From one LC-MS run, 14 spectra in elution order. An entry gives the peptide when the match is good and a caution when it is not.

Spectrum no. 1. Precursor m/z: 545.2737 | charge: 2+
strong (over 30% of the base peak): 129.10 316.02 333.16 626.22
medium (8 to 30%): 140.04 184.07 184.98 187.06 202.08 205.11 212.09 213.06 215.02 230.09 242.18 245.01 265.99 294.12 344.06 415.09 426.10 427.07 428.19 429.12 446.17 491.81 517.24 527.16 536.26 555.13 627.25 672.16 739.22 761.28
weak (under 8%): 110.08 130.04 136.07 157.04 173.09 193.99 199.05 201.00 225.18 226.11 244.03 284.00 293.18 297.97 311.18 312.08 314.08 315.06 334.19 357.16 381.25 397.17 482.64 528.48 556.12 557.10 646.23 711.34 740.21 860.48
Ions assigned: y2 +DA 205.11; y3 +K 333.16; y4 +L 446.17; y5 +A 517.24; y6 +E 646.23; y7 +D 761.28; y7++ 381.25; y8 +V 860.48; b2 +QT 230.09; y2-H2O 187.06; y3-NH3 316.02; b2-H2O 212.09; b3-H2O 311.18; b4-H2O 426.10; b5-H2O 555.13; b6-H2O 626.22; b7-H2O 739.22; a2 202.08; precursor-H2O++ 536.26
Best candidate: QTVDEALKDA
Certainty: almost certain, 99%

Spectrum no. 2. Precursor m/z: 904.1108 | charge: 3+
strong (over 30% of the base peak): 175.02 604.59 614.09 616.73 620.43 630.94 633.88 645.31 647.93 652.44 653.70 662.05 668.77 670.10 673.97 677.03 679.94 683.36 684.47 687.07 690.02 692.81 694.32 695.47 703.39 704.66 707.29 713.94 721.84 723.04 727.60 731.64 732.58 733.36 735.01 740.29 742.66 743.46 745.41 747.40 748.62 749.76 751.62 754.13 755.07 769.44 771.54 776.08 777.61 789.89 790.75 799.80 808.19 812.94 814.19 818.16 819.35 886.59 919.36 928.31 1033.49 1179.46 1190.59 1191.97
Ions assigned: y1 +R 175.02; y6 743.46; y8 +GQ 928.31; y10 +FD 1190.59; b7 694.32; b13++ 668.77; b14++ +A 704.66
Best candidate: NIGHSNANITGEQALFDGQPDLKDR
Certainty: about even, 60%
Alternative assignments: something else, about even, 40%

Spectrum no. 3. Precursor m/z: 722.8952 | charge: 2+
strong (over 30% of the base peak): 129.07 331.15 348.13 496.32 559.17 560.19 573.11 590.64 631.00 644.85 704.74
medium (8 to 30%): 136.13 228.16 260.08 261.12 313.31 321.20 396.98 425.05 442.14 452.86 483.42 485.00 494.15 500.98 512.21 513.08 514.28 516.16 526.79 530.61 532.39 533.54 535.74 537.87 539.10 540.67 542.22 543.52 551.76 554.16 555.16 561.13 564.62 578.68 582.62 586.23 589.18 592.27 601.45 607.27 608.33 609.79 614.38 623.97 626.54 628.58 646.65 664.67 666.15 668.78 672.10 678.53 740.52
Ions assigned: y2 +NK 261.12; y3 +S 348.13; y5 +PN 559.17; b2 +MK 260.08; b3 +A 331.15; b5 +LQ[+0.9840] 573.11; y1-H2O 129.07; y5-NH3 542.22
Best candidate: MKALQ[+0.9840]SLIPNSNK
Certainty: highly likely, 90%
Alternative assignments: MKALQSLIPN[+0.9840]SNK, less likely, 5%
Same sequence; the site is what is uncertain.

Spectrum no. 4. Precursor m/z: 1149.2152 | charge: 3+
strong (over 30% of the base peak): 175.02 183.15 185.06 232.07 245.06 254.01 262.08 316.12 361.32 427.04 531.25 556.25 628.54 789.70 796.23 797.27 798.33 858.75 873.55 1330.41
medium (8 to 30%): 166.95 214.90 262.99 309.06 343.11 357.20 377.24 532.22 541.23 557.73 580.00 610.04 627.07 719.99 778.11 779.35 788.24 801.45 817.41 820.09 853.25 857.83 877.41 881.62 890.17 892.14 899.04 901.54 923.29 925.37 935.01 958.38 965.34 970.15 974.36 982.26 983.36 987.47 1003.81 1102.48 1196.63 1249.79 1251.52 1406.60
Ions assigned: y2 +SR 262.08; y3 +N[+0.9840] 377.24; y7 797.27; y14 1406.60; y24+++ 789.70; b9 982.26; b12 +PAT 1251.52; y2-NH3 245.06; y7-H2O 779.35; b3-H2O 254.01; b8-H2O 877.41; a6 541.23; y1 or b2 175.02; y7 M+1 798.33; b9 M+1 983.36
Best candidate: SSPLPSYYSPATTTTTASLIGVHGSGDPHADN[+0.9840]SR
Certainty: less likely, 35%
Alternative assignments: SSPLPSYYSPATTTTTASLIGVHGSGDPHADNSR at M+1, less likely, 20%; something else, about even, 45%
The 1 Da shift has two readings: isotope or deamidation.

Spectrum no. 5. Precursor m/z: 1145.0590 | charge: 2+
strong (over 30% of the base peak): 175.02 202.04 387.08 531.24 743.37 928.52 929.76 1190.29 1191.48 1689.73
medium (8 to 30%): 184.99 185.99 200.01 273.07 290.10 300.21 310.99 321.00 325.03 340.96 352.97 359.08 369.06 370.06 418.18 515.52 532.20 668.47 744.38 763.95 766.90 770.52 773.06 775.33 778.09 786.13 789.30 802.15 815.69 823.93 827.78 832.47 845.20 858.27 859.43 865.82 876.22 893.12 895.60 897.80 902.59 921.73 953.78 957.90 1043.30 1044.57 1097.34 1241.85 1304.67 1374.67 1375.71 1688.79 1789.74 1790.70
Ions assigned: y1 +R 175.02; y2 +D 290.10; y3 +K 418.18; y4 +L 531.24; y6 +PD 743.37; y8 +GQ 928.52; y12 1374.67; y15 +GEQ 1688.79; y16 +T 1789.74; y16++ 895.60; y19++ +ANI 1044.57; b2 +SN 202.04; b3 +A 273.07; b4 +N 387.08; b2-NH3 184.99; b4-H2O 369.06; b4-NH3 370.06; a4 359.08; y4 M+1 532.20; y6 M+1 744.38; y12 M+1 1375.71
Best candidate: SNANITGEQALFDGQPDLKDR
Certainty: almost certain, 99%

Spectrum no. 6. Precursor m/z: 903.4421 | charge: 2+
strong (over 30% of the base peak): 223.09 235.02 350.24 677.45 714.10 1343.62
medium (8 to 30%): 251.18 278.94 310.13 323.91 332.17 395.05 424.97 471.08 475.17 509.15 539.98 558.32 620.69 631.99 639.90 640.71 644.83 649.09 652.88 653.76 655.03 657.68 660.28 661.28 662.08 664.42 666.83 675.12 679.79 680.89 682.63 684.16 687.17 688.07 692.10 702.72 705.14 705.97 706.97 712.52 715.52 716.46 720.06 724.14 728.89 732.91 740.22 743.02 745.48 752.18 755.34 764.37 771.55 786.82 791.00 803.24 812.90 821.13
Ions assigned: y2 +YK 310.13; y3 +D 424.97; y4 +N[+0.9840] 539.98; y7++ +YFV 475.17; y10 +PHC[+57.0215] 1343.62; y11++ +L 728.89; b3 +LVH 350.24; b3-H2O 332.17
Best candidate: LVHLPHC[+57.0215]YFVN[+0.9840]DYK
Certainty: highly likely, 90%

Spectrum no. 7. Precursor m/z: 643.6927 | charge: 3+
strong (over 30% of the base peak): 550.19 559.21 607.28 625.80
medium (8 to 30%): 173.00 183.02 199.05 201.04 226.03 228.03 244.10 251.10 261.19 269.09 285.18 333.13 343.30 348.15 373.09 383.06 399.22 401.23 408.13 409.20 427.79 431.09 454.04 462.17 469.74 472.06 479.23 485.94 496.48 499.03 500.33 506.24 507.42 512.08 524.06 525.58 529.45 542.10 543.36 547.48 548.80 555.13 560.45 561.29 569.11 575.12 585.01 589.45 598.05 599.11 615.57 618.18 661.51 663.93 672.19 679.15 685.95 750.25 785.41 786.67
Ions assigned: y2 +NK 261.19; y3 +S 348.15; y4 +N 462.17; y5 +P 559.21; y6 +I 672.19; y7 +L 785.41; y14++ 786.67; b2 +IN 228.03
Best candidate: INEKMKALQSLIPNSNK at M+1
Certainty: almost certain, 98%

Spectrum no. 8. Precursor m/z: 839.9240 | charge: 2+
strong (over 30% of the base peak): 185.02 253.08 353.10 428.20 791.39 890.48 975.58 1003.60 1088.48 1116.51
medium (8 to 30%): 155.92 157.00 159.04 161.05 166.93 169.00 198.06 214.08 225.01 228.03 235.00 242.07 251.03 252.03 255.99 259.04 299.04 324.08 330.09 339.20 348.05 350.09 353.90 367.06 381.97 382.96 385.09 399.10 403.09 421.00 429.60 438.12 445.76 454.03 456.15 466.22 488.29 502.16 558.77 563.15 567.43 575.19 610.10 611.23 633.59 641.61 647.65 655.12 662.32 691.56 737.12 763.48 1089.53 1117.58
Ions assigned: y2 +AA 161.05; y8 563.15; b2 +RV 255.99; b4 +GD 428.20; b5 +F 575.19; b6 +S 662.32; b7 +E 791.39; b8 +V 890.48; b9 +L 1003.60; b10 +I 1116.51; y7-H2O 488.29; a7 763.48; b10 M+1 1117.58
Best candidate: RVGDFSEVLIGGGSGSAA
Certainty: almost certain, 99%

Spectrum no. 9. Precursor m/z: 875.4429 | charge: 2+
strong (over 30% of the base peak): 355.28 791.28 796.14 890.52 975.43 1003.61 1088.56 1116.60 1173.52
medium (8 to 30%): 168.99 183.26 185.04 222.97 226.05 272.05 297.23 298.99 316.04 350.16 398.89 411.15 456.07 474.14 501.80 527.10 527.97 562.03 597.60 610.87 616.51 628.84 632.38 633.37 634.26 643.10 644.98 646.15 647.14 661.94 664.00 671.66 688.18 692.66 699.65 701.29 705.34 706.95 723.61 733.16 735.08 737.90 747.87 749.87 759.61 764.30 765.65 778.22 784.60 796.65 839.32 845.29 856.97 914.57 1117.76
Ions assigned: y9 634.26; y13 1088.56; b7 791.28; b8 +V 890.52; b9 +L 1003.61; b10 +I 1116.60; b11 +G 1173.52; b4-NH3 411.15; b10 M+1 1117.76
Best candidate: RVGDFSEVLIGGGSGSAAA
Certainty: more likely than not, 70%
Alternative assignments: something else, less likely, 30%

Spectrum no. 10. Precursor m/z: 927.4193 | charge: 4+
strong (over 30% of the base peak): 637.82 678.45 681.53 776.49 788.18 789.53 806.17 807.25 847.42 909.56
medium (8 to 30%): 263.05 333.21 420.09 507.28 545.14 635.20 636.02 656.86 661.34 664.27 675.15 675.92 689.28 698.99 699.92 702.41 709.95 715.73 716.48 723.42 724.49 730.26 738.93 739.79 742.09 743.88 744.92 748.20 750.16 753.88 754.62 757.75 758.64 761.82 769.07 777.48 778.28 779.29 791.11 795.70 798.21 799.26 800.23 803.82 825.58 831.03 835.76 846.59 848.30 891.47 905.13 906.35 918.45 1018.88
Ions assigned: y3 +GTR 333.21; y4 +S 420.09; y5 +S 507.28; y7 +GN 678.45; y8 +Q 806.17; y13++ 681.53; b6 635.20; b8 +VL 847.42; y7-NH3 661.34; b8 M+1 848.30
Best candidate: VGDFSEVLIGGGSGSAAAC[+57.0215]FGFSGGGNNNNVQGNSSGTR at M+1
Certainty: about even, 50%
Alternative assignments: VGDFSEVLIGGGSGSAAAC[+57.0215]FGFSGGGNN[+0.9840]NNVQGNSSGTR, less likely, 10%; VGDFSEVLIGGGSGSAAAC[+57.0215]FGFSGGGN[+0.9840]NNNVQGNSSGTR, less likely, 10%; VGDFSEVLIGGGSGSAAAC[+57.0215]FGFSGGGNNN[+0.9840]NVQGNSSGTR, less likely, 10%; something else, less likely, 20%
The 1 Da shift has two readings: isotope or deamidation.

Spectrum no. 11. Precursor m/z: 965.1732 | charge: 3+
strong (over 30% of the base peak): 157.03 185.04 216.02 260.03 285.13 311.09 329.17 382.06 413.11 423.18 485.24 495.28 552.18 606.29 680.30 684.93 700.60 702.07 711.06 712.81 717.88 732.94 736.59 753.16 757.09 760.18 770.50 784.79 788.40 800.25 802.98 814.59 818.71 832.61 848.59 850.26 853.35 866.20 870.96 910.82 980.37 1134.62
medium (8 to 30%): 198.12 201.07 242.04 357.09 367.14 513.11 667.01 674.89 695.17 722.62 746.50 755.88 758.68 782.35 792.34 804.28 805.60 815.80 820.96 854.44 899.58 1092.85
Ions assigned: y2 +LK 260.03; y3 +Y 423.18; y4 +E 552.18; y6 +AI 736.59; y8 +DE 980.37; b2 +AL 185.04; b5 +QSL 513.11; y2-H2O 242.04; y14-H2O++ 804.28; b15-H2O++ 782.35; a2 157.03; a3 285.13; y13++ or b14++ 755.88
Best candidate: ALQSLIPNSNKTDKASMLDEAIEYLK at M+1
Certainty: more likely than not, 80%
Alternative assignments: ALQSLIPNSN[+0.9840]KTDKASMLDEAIEYLK, less likely, 5%; something else, less likely, 15%
The 1 Da shift has two readings: isotope or deamidation.

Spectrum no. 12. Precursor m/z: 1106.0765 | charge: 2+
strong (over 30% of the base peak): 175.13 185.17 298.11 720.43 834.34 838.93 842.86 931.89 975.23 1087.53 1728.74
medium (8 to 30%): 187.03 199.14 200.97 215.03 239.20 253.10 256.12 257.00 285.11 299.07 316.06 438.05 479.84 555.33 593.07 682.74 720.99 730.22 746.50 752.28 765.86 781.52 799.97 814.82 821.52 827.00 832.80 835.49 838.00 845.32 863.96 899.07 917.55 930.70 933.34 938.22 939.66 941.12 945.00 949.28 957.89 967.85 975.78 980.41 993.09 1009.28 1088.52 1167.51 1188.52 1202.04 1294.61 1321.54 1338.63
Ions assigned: y1 +R 175.13; y6 720.43; y8 +NN[+0.9840] 949.28; y10 +AF 1167.51; y13++ +YAE 765.86; y15 +PT 1728.74; b2 +AI 185.17; b3 +L 298.11
Best candidate: AILANPTYAEAFNN[+0.9840]LGVLYR
Certainty: about even, 60%
Alternative assignments: AILANPTYAEAFN[+0.9840]NLGVLYR, less likely, 20%; something else, less likely, 20%
Same sequence; the site is what is uncertain.

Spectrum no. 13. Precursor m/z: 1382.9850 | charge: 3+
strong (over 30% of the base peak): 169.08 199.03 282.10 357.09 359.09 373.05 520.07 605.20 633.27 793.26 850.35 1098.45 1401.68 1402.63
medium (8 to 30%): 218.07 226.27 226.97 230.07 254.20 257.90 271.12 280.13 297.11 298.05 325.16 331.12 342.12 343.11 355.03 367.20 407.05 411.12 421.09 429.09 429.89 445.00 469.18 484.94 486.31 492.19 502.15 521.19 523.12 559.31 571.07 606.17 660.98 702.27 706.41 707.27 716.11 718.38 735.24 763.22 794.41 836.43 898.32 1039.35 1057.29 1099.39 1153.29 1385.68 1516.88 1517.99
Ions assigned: y2 +AK 218.07; y3 +L 331.12; y5 +NN 559.31; y5++ 280.13; y6 +F 706.41; y7 +S 793.26; y8 +G 850.35; y10 +TF 1098.45; y13 +GFV 1401.68; b4 486.31; b5 +F 633.27; a3 298.05; a5 605.20; y10 M+1 1099.39
Best candidate: LPDC[+57.0215]FLC[+57.0215]YTPSPEAGPVC[+57.0215]PTPALSN[+0.9840]GFVTFGSFNNLAK
Certainty: more likely than not, 75%
Alternative assignments: LPDC[+57.0215]FLC[+57.0215]YTPSPEAGPVC[+57.0215]PTPALSNGFVTFGSFNNLAK at M+1, less likely, 5%; something else, less likely, 20%
The 1 Da shift has two readings: isotope or deamidation.

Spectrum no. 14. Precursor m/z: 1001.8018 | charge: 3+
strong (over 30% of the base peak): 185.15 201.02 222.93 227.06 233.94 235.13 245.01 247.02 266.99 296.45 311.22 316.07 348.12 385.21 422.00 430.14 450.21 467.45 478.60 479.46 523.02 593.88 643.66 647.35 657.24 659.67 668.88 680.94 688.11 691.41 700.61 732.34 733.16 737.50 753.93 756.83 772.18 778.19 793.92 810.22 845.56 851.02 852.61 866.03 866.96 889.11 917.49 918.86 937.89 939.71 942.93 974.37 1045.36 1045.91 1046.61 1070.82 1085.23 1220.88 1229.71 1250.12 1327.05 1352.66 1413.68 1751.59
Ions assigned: none
Best candidate: unknown

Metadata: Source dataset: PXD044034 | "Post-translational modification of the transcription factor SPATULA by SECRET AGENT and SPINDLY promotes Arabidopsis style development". The sample analysed here came from Arabidopsis thaliana. The study asks how the O-glycosyltransferases SECRET AGENT (O-GlcNAc) and SPINDLY (O-fucose) modify the transcription factor SPATULA during Arabidopsis style development. SPT–sYFP was immunoprecipitated from young inflorescences of a complementation line and of sec-5 and spy-3 mutant backgrounds, gel-separated, and the SPT band analysed for glycosylated N-terminal peptides; in vitro glycosylation assays were also analysed. Recorded for this sample: material: inflorescence. Protease: trypsin. The mass spectrometer used was Orbitrap Fusion, with HCD as the fragmentation method. Fragment masses are of low resolution, good to about 0.5 m/z.